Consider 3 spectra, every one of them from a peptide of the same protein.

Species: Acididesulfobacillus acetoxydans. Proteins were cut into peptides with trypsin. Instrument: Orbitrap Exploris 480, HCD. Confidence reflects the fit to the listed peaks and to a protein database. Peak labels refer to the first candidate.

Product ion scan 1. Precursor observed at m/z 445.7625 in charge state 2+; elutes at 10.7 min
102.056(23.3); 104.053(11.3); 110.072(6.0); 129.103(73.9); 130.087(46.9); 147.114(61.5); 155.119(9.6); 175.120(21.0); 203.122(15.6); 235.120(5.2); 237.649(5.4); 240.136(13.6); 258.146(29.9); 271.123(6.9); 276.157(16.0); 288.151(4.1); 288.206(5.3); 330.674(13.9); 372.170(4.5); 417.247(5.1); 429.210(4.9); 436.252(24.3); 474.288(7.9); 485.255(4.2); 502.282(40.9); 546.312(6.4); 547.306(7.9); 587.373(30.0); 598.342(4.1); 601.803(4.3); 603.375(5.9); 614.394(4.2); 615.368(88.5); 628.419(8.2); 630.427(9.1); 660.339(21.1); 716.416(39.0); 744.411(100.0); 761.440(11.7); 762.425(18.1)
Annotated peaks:
102.06  imm. E
104.05  imm. M
129.10  y1-18
130.09  y1-17
147.11  y1
258.15  y2-18
271.12  b2-17
276.16  y2
288.15  b2
372.17  b3-17
474.29  a4
485.26  b4-17
502.28  b4
587.37  a5
598.34  b5-17
603.38  y5
615.37  b5
716.42  a6
744.41  b6
Suggested sequence: MRTLLEK (strong)

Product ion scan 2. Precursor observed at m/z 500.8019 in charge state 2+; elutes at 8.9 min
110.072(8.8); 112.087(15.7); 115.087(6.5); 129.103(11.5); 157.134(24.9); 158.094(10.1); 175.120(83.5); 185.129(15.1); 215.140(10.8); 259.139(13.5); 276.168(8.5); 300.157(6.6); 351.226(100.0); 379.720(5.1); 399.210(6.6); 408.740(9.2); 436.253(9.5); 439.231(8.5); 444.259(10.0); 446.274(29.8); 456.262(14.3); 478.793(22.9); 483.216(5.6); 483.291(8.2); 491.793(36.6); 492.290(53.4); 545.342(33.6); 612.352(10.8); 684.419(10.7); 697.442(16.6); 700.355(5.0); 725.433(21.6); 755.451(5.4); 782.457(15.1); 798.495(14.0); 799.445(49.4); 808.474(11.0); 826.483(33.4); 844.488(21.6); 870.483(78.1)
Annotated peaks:
112.09  imm. R-17
157.13  a2
158.09  y1-17
175.12  y1
185.13  b2
215.14  internal-IT
259.14  y2-17
276.17  y2
300.16  b3
351.23  y6^2+
408.74  y7^2+
439.23  b4-17
444.26  y8^2+
446.27  y4
456.26  b4
491.79  parent-18^2+
492.29  parent-17^2+
545.34  y5
612.35  b6
684.42  y6-17
697.44  a7
725.43  b7
799.45  y7-17
808.47  b8-18
826.48  b8
870.48  y8-17
Suggested sequence: IADRVGITR (very strong)

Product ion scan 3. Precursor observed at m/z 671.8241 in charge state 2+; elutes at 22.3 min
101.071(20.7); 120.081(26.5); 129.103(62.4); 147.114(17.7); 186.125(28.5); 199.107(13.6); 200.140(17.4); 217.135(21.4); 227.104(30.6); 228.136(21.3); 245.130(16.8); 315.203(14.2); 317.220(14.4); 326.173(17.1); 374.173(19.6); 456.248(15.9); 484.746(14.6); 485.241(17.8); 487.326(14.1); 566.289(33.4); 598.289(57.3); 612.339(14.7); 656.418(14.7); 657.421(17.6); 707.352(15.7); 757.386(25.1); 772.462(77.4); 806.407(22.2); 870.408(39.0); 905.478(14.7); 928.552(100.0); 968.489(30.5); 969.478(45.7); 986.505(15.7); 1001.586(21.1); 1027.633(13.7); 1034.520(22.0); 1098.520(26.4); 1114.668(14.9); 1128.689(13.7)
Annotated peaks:
120.08  imm. F
129.10  y1-18
147.11  y1
217.14  a2
245.13  b2
326.17  internal-PEV
374.17  b3
485.24  y8^2+
566.29  y10-64^2+
598.29  y10^2+
806.41  y7-64
870.41  y7
905.48  y8-64
969.48  y8
1034.52  y9-64
1098.52  y9
Suggested sequence: FPEVYNEGLM[Oxidation]K (very strong)
Further peaks fit a co-eluting peptide: GKTQENVQTVGVGDIAVVAK (3+, m/z 671.71): b2 186.13, y3 317.22, y5 487.33, b7 757.39, y8 772.46, y10 928.55

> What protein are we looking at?
Global transcriptional regulator CodY (codY, A0A8S0XCK3).

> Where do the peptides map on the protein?
MRTLLEK (1-7), FPEVYNEGLMK (73-83), IADRVGITR (208-216).

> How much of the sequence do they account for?
27 of 262 residues, which is 10%.